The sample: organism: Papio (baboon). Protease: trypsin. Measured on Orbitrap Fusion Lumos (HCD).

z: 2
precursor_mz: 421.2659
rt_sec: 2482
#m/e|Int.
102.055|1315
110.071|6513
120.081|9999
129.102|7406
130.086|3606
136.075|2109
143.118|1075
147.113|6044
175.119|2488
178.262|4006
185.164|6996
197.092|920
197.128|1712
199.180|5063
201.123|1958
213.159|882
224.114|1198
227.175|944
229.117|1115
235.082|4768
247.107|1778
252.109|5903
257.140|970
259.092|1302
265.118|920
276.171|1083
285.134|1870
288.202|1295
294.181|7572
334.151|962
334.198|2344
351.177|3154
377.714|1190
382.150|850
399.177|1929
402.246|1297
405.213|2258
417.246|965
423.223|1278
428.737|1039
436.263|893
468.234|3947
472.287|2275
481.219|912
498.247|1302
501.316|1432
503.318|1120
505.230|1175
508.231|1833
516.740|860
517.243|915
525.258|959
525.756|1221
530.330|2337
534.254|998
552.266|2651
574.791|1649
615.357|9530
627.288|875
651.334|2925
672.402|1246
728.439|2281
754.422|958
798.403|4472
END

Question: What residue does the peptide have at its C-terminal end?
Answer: That is arginine (R).

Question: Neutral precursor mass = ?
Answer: 840.517 Da, obtained as 2 × (m/z − 1.00728).

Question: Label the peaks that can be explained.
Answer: 175.119 is y1+ | 199.180 is a2+ | 227.175 is b2+ | 288.202 is y2+ | 402.246 is y3+ | 501.316 is y4+ | 615.357 is y5+ | 728.439 is y6+

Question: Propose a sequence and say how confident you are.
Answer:
- LLNVNIR | 0.98

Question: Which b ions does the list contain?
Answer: b2.

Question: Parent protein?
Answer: Bifunctional glutamate/proline--tRNA ligase (EPRS1, A0A8I5NUE9, Papio anubis), residues 1356 to 1362; number of other genes with the same peptide: 1.

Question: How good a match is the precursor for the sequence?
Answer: The calculated m/z is 421.2663, so the error is -1.1 ppm.